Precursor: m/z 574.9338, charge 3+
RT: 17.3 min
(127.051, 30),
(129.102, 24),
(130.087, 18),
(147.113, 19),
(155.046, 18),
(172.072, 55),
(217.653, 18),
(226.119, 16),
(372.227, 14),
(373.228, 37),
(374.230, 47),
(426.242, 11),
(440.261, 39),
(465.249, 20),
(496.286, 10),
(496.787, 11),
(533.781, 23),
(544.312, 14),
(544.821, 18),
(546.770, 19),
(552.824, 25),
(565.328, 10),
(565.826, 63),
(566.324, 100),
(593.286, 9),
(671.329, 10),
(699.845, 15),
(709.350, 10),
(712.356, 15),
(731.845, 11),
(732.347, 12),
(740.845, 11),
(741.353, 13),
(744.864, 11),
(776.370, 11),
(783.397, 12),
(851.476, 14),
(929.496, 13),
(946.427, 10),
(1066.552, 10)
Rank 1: GNAGGM[Oxidation]H[Oxidation]HHRINFDK - 40%
Annotation:
172.07,b2
129.10,y1-H2O
533.78,y8++
465.25,y7++
147.11,y1
130.09,y1-NH3
155.05,b2-NH3
544.31,internal HHRI
741.35,y12++ 13C
929.50,y7
732.35,y12-H2O++ 13C
776.37,y13++
740.85,y12++
731.85,y12-H2O++
1066.55,y8

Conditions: The sample under study is from Mus musculus. The sample: strain: NRAS-mutated mouse melanoma cells; material: cultured melanoma cells; medium: HAM F-12 with 10% fetal bovine serum; extract: anti-ARAF immunoprecipitation, on-bead tryptic digest. The protein sample was treated with trypsin for digestion. Instrument = Q Exactive HF-X; fragmentation = HCD.